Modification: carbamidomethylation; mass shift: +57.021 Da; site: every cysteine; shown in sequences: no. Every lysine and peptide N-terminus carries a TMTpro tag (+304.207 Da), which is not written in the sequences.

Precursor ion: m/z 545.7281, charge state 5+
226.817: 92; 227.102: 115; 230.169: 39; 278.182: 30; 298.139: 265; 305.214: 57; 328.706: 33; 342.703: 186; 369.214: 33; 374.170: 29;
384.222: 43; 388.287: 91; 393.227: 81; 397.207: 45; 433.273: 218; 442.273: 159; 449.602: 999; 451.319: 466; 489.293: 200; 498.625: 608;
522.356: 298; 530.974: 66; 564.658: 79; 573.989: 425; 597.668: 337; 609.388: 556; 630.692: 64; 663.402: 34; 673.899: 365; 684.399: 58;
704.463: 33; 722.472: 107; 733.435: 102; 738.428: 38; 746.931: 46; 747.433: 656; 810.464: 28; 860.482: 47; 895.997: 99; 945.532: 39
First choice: HLETEKFPEAVLLSAK (almost certain)
Formula: C107[13C]21H209N23[15N]6O34
Bond coverage: 14 of 15
Protein match: Lipid/polyisoprenoid-binding YceI-like domain-containing protein (Bd2527, Q6MK83)
Protein positions: 78-93
Protein's organism: Bdellovibrio bacteriovorus
Neutral mass: 2723.604 Da
Order not fixed by the main ion series: E5-K6
Peak annotations: {"227.102": "internal-PE", "278.182": "b2++", "298.139": "internal-PEA", "305.214": "cleaved tag", "342.703": "b3++", "374.170": "internal-FPE", "384.222": "b4-H2O++", "393.227": "b4++", "397.207": "internal-PEAV", "442.273": "b1+", "449.602": "b6+++", "451.319": "y1+", "498.625": "b7+++", "522.356": "y2+", "530.974": "b8+++", "573.989": "b9+++", "597.668": "b10+++", "609.388": "y3+", "630.692": "b11+++", "663.402": "internal-TEK", "673.899": "b6++", "684.399": "b3+", "704.463": "y4-H2O+", "722.472": "y4+", "738.428": "b7-H2O++", "747.433": "b7++", "810.464": "internal-TEKF", "860.482": "b9++", "895.997": "b10++", "945.532": "b11++"}

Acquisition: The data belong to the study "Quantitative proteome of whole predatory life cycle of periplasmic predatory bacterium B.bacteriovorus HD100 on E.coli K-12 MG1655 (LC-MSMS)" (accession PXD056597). Source species: Bdellovibrio bacteriovorus HD100. Conditions of this sample: strain: HD100 and K-12 MG1655; material: cell pellet; genotype: wild type; medium: Ca/HEPES buffer. Digested with trypsin. Mass spectrometer used: Orbitrap Fusion Lumos.